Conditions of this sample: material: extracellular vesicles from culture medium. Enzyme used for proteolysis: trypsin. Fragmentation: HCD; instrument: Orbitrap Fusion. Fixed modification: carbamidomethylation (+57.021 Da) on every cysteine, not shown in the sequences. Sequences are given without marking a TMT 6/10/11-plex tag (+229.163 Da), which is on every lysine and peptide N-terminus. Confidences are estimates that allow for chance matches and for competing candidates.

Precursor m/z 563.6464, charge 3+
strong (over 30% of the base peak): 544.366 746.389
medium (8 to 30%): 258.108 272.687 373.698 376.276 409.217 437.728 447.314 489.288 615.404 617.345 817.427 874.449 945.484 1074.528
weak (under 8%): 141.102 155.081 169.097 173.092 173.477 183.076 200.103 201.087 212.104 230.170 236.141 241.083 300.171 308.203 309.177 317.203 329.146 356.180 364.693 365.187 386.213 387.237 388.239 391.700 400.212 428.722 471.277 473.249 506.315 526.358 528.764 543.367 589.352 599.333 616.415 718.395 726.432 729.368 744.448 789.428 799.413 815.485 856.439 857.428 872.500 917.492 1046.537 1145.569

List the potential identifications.
SATQEAGAEAPAK
Certainty: 99%

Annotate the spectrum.
  376.276 y1
  447.314 y2
  544.366 y3
  272.687 y3++
  615.404 y4
  308.203 y4++
  744.448 y5
  815.485 y6
  872.500 y7
  317.203 b1
  388.239 b2
  489.288 b3
  617.345 b4
  746.389 b5
  817.427 b6
  874.449 b7
  945.484 b8
  1074.528 b9
  1145.569 b10
  526.358 y3-H2O
  726.432 y5-H2O
  471.277 b3-H2O
  599.333 b4-H2O
  729.368 b5-NH3
  799.413 b6-H2O
  856.439 b7-H2O
  857.428 b7-NH3
  589.352 a4
  718.395 a5
  789.428 a6
  917.492 a8
  1046.537 a9
  141.102 AP-CO internal
  155.081 AT-H2O internal
  169.097 AP internal
  173.092 AT internal
  183.076 EA-H2O internal
  200.103 AGA internal
  201.087 EA internal
  258.108 QE internal
  329.146 QEA internal
  230.170 cleaved tag

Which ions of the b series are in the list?
b1, b2, b3, b4, b5, b6, b7, b8, b9 and b10.

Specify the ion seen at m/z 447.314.
The signal at m/z 447.314 is annotated y2: the last 2 residues (AK), charge 1+.

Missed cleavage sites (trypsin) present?
Zero missed sites.